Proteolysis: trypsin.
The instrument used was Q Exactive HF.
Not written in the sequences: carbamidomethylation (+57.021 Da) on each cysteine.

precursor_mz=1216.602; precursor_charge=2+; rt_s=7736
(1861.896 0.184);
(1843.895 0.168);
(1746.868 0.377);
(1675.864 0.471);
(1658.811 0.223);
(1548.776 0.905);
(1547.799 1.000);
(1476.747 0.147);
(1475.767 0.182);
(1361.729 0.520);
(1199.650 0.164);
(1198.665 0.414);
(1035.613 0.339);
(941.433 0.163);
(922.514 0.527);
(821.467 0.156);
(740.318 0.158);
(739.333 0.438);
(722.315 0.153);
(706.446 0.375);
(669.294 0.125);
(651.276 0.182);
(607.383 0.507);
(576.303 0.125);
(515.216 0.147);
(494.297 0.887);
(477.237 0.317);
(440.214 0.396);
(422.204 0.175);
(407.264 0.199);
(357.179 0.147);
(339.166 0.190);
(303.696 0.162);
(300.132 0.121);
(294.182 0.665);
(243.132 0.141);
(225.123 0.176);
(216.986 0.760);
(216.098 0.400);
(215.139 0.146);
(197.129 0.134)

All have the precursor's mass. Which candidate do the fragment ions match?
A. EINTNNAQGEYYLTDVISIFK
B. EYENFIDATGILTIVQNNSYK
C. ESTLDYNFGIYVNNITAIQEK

Choice A (EINTNNAQGEYYLTDVISIFK).

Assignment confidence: confident
Assigned peaks: a2 (215.139), internal NT (216.098), b2-H2O (225.123), b2 (243.132), y2 (294.182), b3-H2O (339.166), b3 (357.179), y3 (407.264), b4-H2O (440.214), y4 (494.297), y5 (607.383), b6-NH3 (669.294), y6 (706.446), b7-H2O (739.333), b7-NH3 (740.318), y7 (821.467), y8 (922.514), y9 (1035.613), y10 (1198.665), y11 (1361.729), y13 (1547.799), y14-NH3 (1658.811), y14 (1675.864), y15 (1746.868), y16-NH3 (1843.895)